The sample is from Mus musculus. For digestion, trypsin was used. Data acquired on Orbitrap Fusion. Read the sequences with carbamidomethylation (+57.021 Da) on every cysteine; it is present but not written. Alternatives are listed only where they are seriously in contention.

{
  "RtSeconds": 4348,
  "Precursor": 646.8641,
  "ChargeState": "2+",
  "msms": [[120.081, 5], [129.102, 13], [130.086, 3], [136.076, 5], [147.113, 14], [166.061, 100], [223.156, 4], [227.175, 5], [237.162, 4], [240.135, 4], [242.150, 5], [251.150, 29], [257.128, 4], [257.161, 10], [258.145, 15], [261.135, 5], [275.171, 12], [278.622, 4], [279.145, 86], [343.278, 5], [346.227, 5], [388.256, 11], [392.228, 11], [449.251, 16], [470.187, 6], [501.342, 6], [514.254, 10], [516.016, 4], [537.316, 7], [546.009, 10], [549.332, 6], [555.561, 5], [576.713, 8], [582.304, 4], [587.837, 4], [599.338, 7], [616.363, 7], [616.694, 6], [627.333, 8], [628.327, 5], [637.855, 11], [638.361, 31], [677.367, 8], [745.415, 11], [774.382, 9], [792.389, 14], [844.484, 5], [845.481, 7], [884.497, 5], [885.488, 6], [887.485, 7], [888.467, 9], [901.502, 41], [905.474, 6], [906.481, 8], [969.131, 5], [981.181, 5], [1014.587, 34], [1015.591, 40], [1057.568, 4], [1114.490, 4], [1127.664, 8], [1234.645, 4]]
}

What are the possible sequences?
1) (+27.99)-HLLGVEDLLQK (confidence 0.90)

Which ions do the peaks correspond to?
y1-18 (129.102), y1-17 (130.086), y1 (147.113), b1 (166.061), internal LL (227.175), internal LQ (242.150), a2 (251.150), y2-18 (257.161), y2-17 (258.145), b2-18 (261.135), y2 (275.171), b2 (279.145), y3 (388.256), b3 (392.228), b4 (449.251), y4 (501.342), y5-17 (599.338), y5 (616.363), prec-18^2 (637.855), prec-17^2 (638.361), b6 (677.367), y6 (745.415), b7-18 (774.382), b7 (792.389), y7 (844.484), y8 (901.502), b8 (905.474), y9 (1014.587), y9 M+1 (1015.591), y10 (1127.664)

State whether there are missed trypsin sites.
Missed sites: 0.